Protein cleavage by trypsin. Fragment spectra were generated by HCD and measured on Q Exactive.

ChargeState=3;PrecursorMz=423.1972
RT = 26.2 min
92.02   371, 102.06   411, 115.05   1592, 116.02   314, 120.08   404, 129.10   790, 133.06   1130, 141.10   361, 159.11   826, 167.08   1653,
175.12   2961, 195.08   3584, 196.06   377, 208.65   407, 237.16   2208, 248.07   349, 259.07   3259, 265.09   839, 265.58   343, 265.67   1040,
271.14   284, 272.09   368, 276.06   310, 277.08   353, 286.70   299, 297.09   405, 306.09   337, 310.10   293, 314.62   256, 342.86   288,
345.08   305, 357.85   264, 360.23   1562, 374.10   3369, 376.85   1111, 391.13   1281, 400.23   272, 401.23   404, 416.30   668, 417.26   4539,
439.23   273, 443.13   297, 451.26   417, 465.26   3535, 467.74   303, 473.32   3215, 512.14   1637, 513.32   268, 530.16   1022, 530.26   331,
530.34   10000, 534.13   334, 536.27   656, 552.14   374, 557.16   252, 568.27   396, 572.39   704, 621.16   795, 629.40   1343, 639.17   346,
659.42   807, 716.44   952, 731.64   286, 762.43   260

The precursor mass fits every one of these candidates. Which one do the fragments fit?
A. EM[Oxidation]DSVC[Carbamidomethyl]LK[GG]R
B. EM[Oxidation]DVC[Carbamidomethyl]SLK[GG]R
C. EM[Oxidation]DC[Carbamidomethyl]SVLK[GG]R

Answer: C

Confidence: 99%
Marked peaks: a1 = 102.06; y1 = 175.12; int. C[Carbamidomethyl]S = 248.07; b2-H2O = 259.07; y3(2+) = 265.67; int. DC[Carbamidomethyl] = 276.06; b2 = 277.08; b3-H2O = 374.10; y2-NH3 = 400.23; y2 = 417.26; y3-NH3 = 513.32; y3 = 530.34; b4-H2O = 534.13; b4 = 552.14; b5-H2O = 621.16; y4 = 629.40; b5 = 639.17; y5 = 716.44